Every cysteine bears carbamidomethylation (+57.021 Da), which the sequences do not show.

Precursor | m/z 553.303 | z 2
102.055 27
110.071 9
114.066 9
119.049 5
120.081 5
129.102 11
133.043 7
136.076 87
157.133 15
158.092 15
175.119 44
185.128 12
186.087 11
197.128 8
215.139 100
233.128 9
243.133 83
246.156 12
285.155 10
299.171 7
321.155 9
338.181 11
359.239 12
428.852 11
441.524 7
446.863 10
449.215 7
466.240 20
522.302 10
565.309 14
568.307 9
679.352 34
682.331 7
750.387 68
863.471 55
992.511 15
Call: LEIANVQYR (confidence 99%)
Monoisotopic mass: 1104.5928 Da
Matched intensity: 82%
Cleavages seen: 8 of 8
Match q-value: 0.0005
Precursor neutral mass: 1104.591 Da
Assigned peaks:
  215.14 a2
  136.08 immonium Y
  243.13 b2
  750.39 y6
  863.47 y7
  175.12 y1
  679.35 y5
  102.06 immonium E
  466.24 y3
  992.51 y8
  158.09 y1-NH3
  157.13 IA-CO internal
  565.31 y4
  185.13 IA internal
  338.18 y2
  186.09 AN internal
  285.16 ANV internal
  321.16 y2-NH3
  449.22 y3-NH3
  299.17 IAN internal

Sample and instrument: Source species: Rattus norvegicus. Experimental condition: method: nanoLC-MS/MS, data-dependent acquisition, label-free. Enzyme used for proteolysis: trypsin.